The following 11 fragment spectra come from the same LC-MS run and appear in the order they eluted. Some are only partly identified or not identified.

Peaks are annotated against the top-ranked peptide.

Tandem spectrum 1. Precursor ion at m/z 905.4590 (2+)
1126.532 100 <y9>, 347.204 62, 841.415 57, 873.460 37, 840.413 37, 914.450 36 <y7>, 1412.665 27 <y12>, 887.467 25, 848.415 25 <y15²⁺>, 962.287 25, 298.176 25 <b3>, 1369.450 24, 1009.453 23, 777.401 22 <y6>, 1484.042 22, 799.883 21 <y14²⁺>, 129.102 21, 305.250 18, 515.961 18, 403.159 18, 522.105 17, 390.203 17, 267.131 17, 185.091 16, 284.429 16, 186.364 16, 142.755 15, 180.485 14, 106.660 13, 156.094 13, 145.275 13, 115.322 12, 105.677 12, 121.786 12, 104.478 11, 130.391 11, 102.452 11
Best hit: IPSVSAQPDHKEDMVR selected as M+1 - 0.85

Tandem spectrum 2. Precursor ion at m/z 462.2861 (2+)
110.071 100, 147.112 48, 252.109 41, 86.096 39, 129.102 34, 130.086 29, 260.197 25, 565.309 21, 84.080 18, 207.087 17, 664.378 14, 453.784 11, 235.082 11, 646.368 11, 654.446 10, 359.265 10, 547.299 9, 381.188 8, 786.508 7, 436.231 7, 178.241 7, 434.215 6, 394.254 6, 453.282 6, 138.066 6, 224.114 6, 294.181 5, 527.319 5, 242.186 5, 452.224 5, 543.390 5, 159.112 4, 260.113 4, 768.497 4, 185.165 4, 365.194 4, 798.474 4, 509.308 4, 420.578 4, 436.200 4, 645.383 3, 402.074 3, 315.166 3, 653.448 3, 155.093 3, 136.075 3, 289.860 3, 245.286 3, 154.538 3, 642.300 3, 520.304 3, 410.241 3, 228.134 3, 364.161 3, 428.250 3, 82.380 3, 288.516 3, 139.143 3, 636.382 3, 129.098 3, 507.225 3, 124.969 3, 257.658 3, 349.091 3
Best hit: no reliable match

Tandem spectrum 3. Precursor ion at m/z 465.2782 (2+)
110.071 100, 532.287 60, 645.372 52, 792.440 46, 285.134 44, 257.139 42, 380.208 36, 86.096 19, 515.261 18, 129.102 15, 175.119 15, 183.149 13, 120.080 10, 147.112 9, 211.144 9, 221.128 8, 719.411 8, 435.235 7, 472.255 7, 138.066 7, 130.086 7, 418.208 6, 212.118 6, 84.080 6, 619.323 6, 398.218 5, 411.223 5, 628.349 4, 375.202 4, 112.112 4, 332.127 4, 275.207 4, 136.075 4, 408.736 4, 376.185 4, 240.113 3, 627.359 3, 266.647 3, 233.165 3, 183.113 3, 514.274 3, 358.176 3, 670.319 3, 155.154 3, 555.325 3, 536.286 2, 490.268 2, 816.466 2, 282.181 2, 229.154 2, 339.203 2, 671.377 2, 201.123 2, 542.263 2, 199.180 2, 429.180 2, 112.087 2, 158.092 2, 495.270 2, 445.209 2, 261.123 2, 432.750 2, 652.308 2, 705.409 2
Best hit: unknown

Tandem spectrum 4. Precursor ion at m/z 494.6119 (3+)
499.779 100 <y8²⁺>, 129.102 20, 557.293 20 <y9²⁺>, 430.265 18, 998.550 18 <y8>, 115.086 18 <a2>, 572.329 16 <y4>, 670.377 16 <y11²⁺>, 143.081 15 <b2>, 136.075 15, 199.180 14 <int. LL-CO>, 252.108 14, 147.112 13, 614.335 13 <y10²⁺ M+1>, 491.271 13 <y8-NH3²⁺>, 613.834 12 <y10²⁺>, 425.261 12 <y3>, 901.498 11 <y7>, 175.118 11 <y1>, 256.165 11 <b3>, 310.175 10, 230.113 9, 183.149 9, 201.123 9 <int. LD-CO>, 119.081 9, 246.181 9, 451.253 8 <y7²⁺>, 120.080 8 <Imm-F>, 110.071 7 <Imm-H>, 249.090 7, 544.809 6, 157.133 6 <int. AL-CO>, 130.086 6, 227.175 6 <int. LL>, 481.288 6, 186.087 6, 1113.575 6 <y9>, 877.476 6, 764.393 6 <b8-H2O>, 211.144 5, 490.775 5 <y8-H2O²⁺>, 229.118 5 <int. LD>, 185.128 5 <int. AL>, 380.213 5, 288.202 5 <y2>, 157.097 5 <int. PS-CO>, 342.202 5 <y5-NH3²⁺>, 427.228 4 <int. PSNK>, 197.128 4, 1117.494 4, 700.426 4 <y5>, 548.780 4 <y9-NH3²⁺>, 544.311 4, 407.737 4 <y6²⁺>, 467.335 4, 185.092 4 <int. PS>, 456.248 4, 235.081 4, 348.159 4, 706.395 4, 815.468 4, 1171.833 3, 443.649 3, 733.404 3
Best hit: AALLDPSNKFHLR - 0.99

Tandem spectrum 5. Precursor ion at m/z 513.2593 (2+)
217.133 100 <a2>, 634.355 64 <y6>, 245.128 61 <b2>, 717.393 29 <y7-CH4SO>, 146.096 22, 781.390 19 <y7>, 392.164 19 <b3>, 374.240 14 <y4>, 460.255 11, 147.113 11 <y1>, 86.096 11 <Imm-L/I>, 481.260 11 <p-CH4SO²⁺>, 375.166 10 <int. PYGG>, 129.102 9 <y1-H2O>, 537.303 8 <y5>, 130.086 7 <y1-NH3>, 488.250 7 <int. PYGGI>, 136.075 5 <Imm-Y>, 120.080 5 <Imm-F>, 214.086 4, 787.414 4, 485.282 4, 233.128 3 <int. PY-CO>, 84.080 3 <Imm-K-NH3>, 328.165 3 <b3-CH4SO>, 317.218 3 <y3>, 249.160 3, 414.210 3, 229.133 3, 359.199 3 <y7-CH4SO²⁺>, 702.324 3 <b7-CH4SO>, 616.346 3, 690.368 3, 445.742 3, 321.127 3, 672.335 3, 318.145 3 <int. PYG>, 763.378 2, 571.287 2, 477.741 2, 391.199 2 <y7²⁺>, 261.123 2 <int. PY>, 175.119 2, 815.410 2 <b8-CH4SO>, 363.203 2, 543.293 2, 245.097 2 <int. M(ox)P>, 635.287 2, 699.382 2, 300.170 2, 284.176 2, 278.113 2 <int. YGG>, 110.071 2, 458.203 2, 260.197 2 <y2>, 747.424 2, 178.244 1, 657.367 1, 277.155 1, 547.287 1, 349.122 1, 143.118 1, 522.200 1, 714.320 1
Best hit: (+26)-AFM(ox)PYGGIK - 0.65

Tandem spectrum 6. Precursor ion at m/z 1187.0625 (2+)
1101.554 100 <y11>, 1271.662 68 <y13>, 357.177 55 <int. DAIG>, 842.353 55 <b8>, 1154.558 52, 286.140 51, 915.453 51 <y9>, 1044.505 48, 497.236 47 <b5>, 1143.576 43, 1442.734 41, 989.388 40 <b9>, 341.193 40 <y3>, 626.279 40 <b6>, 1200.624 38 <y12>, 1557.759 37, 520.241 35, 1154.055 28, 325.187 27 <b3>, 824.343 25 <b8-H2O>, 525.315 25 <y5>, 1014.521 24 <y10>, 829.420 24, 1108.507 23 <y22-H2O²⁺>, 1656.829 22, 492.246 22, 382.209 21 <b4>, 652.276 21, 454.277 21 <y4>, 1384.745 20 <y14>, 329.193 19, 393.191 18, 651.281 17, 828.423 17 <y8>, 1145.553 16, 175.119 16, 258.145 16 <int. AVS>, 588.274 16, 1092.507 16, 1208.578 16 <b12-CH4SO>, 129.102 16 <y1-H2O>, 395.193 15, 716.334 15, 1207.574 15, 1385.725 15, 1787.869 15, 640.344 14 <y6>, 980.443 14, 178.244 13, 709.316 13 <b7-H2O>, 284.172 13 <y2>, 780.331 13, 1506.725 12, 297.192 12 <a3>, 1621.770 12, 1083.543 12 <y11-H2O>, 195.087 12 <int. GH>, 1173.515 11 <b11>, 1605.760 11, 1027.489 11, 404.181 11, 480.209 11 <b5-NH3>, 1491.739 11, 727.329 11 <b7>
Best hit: (+26)-LGQGDETDM(ox)LAVSVSSTDAIGHK - 0.90

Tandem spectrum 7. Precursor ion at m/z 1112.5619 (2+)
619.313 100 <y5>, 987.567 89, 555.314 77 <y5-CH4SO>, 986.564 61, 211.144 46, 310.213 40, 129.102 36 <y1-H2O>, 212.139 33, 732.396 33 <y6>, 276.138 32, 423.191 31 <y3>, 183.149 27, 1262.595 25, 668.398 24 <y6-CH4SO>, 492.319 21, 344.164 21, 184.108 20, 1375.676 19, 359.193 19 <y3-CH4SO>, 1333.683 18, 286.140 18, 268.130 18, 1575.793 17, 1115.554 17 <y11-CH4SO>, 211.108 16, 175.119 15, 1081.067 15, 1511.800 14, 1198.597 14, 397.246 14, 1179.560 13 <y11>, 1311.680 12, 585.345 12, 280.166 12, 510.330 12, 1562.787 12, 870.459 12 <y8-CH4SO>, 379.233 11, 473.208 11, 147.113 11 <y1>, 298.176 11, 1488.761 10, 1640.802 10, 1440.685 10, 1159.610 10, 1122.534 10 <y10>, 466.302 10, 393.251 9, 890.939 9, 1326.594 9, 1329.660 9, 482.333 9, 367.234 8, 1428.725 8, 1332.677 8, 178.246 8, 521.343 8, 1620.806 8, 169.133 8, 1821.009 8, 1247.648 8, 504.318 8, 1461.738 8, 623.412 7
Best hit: MKPLVSIIM(diox)GSTSDLPVM(ox)EK - 0.30

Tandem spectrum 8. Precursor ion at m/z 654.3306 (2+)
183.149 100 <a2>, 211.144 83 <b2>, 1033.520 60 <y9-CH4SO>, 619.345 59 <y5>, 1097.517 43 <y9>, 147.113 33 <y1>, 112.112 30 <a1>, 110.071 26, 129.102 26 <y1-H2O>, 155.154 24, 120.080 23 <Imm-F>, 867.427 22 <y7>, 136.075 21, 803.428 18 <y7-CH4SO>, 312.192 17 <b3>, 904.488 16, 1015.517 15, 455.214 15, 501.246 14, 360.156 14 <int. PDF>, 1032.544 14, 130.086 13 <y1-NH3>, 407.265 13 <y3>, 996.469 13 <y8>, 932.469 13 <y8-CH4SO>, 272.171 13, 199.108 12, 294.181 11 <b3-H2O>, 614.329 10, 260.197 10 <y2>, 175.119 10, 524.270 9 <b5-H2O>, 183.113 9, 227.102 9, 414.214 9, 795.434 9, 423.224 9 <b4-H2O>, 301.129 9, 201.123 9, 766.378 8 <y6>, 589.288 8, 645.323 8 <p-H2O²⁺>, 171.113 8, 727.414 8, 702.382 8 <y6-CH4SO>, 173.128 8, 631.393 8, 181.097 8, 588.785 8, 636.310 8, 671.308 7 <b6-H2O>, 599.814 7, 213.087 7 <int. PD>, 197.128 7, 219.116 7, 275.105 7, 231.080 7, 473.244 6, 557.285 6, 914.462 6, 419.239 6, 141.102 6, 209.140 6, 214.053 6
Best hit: (+26)-IATETM(ox)PDFIK - 0.80

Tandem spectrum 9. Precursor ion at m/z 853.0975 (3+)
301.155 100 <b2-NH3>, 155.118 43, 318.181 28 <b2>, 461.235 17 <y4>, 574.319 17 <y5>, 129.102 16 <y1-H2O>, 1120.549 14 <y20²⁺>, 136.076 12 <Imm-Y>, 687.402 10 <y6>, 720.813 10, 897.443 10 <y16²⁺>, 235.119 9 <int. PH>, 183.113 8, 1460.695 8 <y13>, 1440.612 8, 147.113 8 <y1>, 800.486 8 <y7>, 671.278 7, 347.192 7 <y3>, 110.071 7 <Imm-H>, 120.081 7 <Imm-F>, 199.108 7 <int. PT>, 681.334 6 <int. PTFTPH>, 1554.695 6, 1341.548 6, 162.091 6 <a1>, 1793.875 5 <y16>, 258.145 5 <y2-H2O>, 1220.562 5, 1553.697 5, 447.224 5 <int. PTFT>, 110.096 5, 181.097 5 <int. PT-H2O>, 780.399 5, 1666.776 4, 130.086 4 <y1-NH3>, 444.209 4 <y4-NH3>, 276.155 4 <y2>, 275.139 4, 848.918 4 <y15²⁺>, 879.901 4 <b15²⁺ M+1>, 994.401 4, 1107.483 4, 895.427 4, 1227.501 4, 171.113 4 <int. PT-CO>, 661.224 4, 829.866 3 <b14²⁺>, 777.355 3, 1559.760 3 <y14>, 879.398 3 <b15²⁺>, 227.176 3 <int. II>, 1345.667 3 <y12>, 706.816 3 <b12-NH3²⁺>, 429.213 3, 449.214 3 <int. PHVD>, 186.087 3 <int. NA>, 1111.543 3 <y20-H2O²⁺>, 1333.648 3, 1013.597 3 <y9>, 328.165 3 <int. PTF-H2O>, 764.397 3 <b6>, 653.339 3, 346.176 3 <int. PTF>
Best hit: (+26)-YKPTFTPHVDC(cam)GDNVIIINAEK - 0.65

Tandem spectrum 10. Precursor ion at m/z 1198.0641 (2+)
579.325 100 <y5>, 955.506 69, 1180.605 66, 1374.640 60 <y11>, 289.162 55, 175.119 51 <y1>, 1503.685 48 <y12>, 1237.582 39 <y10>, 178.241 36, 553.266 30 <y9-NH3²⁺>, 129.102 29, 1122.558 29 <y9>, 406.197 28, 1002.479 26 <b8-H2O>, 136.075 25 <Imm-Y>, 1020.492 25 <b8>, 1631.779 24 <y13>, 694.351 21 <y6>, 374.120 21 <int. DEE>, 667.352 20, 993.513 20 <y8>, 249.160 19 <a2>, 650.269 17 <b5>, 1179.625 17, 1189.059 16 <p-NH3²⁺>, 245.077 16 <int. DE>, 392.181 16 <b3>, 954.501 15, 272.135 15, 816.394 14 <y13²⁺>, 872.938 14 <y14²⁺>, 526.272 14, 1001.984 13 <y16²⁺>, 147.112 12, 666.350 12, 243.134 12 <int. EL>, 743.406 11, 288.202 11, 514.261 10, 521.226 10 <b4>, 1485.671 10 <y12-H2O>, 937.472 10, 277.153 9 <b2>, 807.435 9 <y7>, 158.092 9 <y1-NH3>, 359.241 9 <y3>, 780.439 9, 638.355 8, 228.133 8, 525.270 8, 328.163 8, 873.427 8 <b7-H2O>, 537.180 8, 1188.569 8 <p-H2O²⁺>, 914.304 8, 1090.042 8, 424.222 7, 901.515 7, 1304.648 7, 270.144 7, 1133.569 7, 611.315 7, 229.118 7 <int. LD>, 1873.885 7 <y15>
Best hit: YLDEELKEHDEWIDGYLAR selected as M+1 - 0.99

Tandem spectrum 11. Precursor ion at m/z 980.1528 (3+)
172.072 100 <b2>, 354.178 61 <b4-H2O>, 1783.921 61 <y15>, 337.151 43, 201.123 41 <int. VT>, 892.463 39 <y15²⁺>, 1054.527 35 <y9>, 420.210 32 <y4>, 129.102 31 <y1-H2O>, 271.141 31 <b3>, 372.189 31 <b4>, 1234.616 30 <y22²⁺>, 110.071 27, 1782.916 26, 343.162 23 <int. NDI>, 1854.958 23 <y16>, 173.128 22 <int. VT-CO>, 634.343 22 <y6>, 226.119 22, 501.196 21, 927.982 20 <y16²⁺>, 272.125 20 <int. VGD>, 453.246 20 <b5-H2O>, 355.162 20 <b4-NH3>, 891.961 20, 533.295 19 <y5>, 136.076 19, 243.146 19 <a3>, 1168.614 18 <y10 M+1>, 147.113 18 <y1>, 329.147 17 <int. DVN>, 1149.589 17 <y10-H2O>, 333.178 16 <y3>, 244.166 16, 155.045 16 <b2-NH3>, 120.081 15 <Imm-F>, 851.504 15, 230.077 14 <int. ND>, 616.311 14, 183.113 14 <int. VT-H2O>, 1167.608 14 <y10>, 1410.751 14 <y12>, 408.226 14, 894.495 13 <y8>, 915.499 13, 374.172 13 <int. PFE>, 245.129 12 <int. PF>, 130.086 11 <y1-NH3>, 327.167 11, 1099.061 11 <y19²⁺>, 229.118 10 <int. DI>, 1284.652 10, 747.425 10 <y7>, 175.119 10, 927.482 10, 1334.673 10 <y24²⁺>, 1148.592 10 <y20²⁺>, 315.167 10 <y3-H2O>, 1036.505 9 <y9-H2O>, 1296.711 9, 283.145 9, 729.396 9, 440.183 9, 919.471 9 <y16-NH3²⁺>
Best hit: GNVTVGDVNDIAPFEN(deam)KIC(cam)FLTLSGEK - 0.60; alternatively GNVTVGDVN(deam)DIAPFENKIC(cam)FLTLSGEK - 0.35
Positional isomers that this scan does not fully resolve.

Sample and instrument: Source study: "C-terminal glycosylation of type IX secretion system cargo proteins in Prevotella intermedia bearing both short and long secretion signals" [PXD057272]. Taxon: Prevotella intermedia ATCC 25611 = DSM 20706. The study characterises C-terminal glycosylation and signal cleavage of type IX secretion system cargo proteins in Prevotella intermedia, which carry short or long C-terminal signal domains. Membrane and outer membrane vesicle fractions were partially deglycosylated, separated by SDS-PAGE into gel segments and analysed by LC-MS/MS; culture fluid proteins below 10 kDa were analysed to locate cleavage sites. Protease for the digest: trypsin. Spectrometer: Orbitrap Fusion Lumos.